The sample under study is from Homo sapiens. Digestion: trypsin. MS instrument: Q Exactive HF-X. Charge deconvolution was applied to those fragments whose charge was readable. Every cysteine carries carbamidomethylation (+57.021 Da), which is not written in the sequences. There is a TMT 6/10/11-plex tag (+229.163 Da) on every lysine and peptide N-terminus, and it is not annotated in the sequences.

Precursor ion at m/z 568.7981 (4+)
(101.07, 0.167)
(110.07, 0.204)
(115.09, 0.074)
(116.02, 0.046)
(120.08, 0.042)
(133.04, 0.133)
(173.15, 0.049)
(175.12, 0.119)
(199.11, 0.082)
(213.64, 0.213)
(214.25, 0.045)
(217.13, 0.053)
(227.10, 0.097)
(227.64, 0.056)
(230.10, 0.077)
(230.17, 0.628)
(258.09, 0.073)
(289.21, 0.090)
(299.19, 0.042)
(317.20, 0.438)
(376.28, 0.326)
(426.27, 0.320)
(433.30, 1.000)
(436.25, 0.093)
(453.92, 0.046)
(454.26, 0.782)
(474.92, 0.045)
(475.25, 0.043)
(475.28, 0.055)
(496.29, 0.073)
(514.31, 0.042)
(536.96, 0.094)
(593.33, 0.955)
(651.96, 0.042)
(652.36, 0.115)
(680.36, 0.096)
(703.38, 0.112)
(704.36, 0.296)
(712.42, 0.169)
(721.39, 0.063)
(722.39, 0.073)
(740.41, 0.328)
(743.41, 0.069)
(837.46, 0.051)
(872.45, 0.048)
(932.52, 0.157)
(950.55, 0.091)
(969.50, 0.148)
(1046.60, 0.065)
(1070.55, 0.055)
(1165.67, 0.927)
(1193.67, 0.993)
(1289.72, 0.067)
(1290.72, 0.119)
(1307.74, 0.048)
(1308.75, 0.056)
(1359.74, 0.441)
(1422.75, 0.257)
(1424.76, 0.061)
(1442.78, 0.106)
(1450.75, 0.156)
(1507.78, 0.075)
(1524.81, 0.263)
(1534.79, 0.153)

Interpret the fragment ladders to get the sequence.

In neutral form, the 4+ precursor at m/z 568.7981 has a mass of 2271.163 Da.

y ions: C-terminus first, starting mass water plus a proton (19.018):
y1 376.28: +357.26 = K(+229.16)
y2 433.30: +57.02 = G
y3 593.33: +160.03 = C(+57.02)
y4 721.39: +128.06 = Q
Last y ion to MH+: 1550.78 = an unassigned stretch

b series, N-terminal end first, starting from the mass of a proton (1.007):
b1 317.20: +316.19 = S with the terminal +229.16
b2 454.26: +137.06 = H
b4 680.36: +226.10 = a gap, perhaps E + P
b? 1046.60: +366.24 = an unassigned stretch
b? 1193.67: +147.07 = F
b? 1290.72: +97.05 = P
b? 1450.75: +160.03 = C(+57.02)

Across the two ladders, b 1450.75 to the complement of y 721.39: 101.04 = T

These singly charged ions give only part of the sequence: SH[226.10][366.24]FPCTQCGK.

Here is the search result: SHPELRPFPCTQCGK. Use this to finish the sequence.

226.10 Da is PE, whose residues add up to 226.095.
366.24 Da is LRP, whose residues add up to 366.238.
Peptide mass: 2271.166 Da (calculated).

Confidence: secure
Assigned peaks: 101.07 (immonium Q), 110.07 (immonium H), 120.08 (immonium F), 133.04 (immonium C(cam)), 199.11 (internal PE-CO), 227.10 (internal PE), 227.64 (b2²⁺), 230.10 (internal PC-CO), 230.17 (cleaved tag), 258.09 (internal PC), 289.21 (a1), 317.20 (b1), 376.28 (y1), 426.27 (a2), 433.30 (y2), 436.25 (b2-H2O), 454.26 (b2), 475.28 (b6²⁺), 496.29 (internal PELR), 514.31 (internal LRPF), 593.33 (y3), 652.36 (a4), 680.36 (b4), 703.38 (y4-H2O), 704.36 (y4-NH3), 721.39 (y4), 740.41 (internal PELRPF), 932.52 (b6-NH3), 969.50 (y14-H2O²⁺), 1046.60 (b7), 1165.67 (a8), 1193.67 (b8), 1290.72 (b9), 1422.75 (a10), 1450.75 (b10)